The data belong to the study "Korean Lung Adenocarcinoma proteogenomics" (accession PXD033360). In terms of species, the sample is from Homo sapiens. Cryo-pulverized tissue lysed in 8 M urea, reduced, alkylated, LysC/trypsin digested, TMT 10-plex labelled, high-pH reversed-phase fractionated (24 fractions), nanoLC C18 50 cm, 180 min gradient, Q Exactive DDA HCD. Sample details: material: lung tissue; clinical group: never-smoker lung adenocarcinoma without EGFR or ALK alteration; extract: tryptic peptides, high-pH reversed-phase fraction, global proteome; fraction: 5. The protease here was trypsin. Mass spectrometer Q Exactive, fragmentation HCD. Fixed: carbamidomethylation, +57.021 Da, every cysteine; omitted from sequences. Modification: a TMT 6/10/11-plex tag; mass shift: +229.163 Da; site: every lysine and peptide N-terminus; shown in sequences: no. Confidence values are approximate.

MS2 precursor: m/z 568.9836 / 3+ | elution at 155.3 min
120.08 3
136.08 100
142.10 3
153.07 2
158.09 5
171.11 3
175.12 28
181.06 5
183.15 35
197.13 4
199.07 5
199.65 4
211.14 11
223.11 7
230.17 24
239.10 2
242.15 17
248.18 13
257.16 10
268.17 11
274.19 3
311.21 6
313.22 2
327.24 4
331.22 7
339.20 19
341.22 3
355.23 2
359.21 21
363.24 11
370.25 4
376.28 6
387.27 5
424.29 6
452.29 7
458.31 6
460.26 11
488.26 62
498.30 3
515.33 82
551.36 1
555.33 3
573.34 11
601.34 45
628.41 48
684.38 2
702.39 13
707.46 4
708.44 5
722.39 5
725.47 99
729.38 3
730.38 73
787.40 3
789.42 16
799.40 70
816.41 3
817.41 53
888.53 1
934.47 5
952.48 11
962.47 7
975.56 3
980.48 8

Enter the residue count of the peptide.
Number of residues: 13.

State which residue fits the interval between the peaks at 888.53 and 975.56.
A difference of 87.03 is observed; it matches serine (S), residue mass 87.03.

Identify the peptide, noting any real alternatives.
EELESYPLGAIVR
Chance of being right: 0.99

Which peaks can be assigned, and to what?
136.08 immonium Y, 158.09 y1-17, 171.11 int(LG), 175.12 y1, 183.15 int(PL-28), 211.14 int(PL), 230.17 tag ion, 242.15 int(LGA), 257.16 y2-17, 268.17 int(PLG), 274.19 y2, 331.22 a1, 339.20 int(PLGA), 341.22 int(GAIV), 355.23 int(LGAI), 359.21 b1, 363.24 y7^2, 370.25 y3-17, 387.27 y3, 452.29 int(PLGAI), 458.31 y4, 460.26 a2, 488.26 b2, 498.30 y5-17, 515.33 y5, 551.36 int(PLGAIV), 573.34 a3, 601.34 b3, 628.41 y6, 702.39 a4, 708.44 y7-17, 725.47 y7, 730.38 b4, 789.42 a5, 799.40 b5-18, 817.41 b5, 888.53 y8, 952.48 a6, 962.47 b6-18, 975.56 y9, 980.48 b6